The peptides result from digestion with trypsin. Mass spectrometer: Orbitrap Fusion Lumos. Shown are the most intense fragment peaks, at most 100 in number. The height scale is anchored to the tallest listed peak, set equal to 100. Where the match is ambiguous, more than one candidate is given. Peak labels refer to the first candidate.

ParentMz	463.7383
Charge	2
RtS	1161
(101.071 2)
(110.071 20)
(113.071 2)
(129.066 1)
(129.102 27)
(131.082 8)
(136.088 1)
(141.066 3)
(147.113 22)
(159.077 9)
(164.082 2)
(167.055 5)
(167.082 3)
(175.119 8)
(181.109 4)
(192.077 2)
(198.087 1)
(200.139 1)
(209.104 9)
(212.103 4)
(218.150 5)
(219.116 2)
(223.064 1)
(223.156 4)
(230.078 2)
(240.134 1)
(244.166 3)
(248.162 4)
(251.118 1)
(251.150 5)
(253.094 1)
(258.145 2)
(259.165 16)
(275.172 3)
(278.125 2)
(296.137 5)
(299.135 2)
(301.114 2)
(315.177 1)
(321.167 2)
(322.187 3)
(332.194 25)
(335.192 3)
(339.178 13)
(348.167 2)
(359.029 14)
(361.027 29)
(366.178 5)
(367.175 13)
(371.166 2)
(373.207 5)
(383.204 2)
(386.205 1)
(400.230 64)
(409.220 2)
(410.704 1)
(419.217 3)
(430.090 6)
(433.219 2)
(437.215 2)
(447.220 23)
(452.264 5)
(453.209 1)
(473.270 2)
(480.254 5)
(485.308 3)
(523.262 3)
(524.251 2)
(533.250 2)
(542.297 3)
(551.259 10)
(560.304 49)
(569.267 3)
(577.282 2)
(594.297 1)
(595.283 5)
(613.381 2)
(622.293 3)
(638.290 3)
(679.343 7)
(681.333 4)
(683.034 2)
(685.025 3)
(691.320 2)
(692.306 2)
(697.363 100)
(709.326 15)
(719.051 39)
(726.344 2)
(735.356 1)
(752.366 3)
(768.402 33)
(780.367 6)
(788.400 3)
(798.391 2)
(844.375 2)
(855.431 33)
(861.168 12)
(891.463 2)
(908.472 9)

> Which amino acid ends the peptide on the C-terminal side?
Lysine, i.e. K.

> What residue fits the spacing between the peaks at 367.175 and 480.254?
For a gap of 113.079, the match is leucine or isoleucine (L/I), with residue mass 113.084.

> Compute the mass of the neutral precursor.
Neutral mass: 925.462 Da; formula: (m/z − 1.00728) × 2.

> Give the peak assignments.
147.113 -> y1, 218.150 -> y2, 275.172 -> y3, 332.194 -> y4, 447.220 -> y5, 560.304 -> y6, 697.363 -> y7, 768.402 -> y8, 855.431 -> y9, 159.077 -> b2, 367.175 -> b4, 480.254 -> b5, 595.283 -> b6, 709.326 -> b8, 780.367 -> b9, 129.102 -> y1-H2O, 200.139 -> y2-H2O, 258.145 -> y3-NH3, 542.297 -> y6-H2O, 419.217 -> y9-H2O++, 141.066 -> b2-H2O, 212.103 -> b3-H2O, 691.320 -> b8-H2O, 131.082 -> a2, 339.178 -> a4, 452.264 -> a5, 681.333 -> a8, 752.366 -> a9, 101.071 -> int(GA-CO), 129.066 -> int(GA), 181.109 -> int(AH-CO), 209.104 -> int(AH), 223.156 -> int(HL-CO), 230.078 -> int(DGG), 251.150 -> int(HL), 278.125 -> int(SAH-H2O), 296.137 -> int(SAH), 301.114 -> int(DGGA), 322.187 -> int(AHL), 366.178 -> int(HLD), 409.220 -> int(SAHL), 437.215 -> int(AHLD), 110.071 -> immonium H

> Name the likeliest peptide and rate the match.
ASAHLDGGAK (99%)

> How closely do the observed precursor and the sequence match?
The error is +0.3 ppm relative to the theoretical m/z of 463.7381.

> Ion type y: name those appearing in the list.
y1, y2, y3, y4, y5, y6, y7, y8 and y9.

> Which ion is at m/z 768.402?
The m/z 768.402 peak is y8, meaning the last 8 residues (AHLDGGAK), charge 1+.

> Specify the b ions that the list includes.
b2, b4, b5, b6, b8 and b9.